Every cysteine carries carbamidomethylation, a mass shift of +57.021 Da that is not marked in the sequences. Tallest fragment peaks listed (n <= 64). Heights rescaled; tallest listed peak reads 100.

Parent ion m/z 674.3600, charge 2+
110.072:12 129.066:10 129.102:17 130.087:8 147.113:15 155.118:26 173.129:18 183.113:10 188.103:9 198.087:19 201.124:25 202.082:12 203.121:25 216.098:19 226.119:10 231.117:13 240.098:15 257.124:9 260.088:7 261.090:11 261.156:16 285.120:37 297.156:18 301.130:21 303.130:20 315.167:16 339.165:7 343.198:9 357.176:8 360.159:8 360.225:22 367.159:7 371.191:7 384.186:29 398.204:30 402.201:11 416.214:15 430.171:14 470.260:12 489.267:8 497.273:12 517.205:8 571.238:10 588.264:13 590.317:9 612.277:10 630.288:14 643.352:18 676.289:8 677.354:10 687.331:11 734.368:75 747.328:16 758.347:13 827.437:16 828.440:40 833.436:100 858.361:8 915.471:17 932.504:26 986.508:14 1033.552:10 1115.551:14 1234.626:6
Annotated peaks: 129.102 y(1)-H2O; 130.087 y(1)-NH3; 147.113 y(1); 173.129 a(2); 183.113 b(2)-H2O; 188.103 int. NT-CO; 198.087 int. NT-H2O; 201.124 b(2); 202.082 int. SN; 216.098 int. NT; 285.120 int. SNT-H2O; 297.156 b(3)-H2O; 303.130 int. SNT; 315.167 b(3); 343.198 y(3)-NH3; 360.225 y(3); 398.204 b(4)-H2O; 402.201 int. SNTV; 416.214 b(4); 489.267 y(4); 497.273 b(5)-H2O; 590.317 y(5); 734.368 y(7); 833.436 y(8); 915.471 y(9)-NH3; 932.504 y(9); 1033.552 y(10); 1234.626 y(12)
Peptide call: ISNTVVGSTENVK
Reliability: near certain, 99%
PTMs: none | Chemical formula: C56H98N16O22 | Calculated monoisotopic mass: 1346.7042 Da | Error: +1.0 ppm | Bond coverage: 10 of 12 | Measured neutral mass: 1346.705 Da | Residues the ladder does not order: G7-S8, N11-V12

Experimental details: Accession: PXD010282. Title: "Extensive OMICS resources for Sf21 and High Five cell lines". The study's record names Spodoptera frugiperda and Trichoplusia ni. Peptides were produced with trypsin as the protease. Processing: isotope clusters collapsed and converted to charge 1; other peaks left as measured.